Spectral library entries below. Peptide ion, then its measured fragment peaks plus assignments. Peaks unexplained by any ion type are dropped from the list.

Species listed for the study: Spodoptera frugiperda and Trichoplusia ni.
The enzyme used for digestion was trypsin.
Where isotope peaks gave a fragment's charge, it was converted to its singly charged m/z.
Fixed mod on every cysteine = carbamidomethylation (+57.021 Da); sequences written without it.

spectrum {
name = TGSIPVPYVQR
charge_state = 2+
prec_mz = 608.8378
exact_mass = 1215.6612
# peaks
858.483/999 [y(7)]
841.458/36 [y(7)-NH3]
662.363/483 [y(5)]
645.337/75 [y(5)-NH3]
360.193/45 [internal VPY]
341.182/72 [b(4)-H2O]
246.109/311 [b(3)]
228.098/449 [b(3)-H2O]
218.114/46 [a(3)]
175.119/217 [y(1)]
159.077/269 [b(2)]
136.076/309 [immonium Y]
}
Assignment confidence: 99%

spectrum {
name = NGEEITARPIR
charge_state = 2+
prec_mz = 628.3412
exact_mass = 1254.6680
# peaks
1255.677/999 [prec]
1141.630/23 [y(10)]
1081.567/28 [b(10)]
1053.570/37 [a(10)]
955.569/66 [y(8)]
938.544/37 [y(8)-NH3]
871.424/19 [b(8)]
826.527/69 [y(7)]
809.500/42 [y(7)-NH3]
713.442/26 [y(6)]
696.415/89 [y(6)-NH3]
619.339/17 [prec-H2O(2+)]
595.367/35 [y(5)-NH3]
524.333/17 [y(4)-NH3]
430.158/39 [b(4)]
413.129/16 [b(4)-NH3]
385.256/64 [y(3)]
368.229/18 [y(3)-NH3]
316.114/14 [internal GEE]
301.114/54 [b(3)]
288.203/51 [y(2)]
284.086/22 [b(3)-NH3]
175.119/206 [y(1)]
172.072/67 [b(2)]
158.092/21 [y(1)-NH3]
144.077/16 [a(2)]
112.087/18 [immonium R-NH3]
}
Assignment confidence: 99%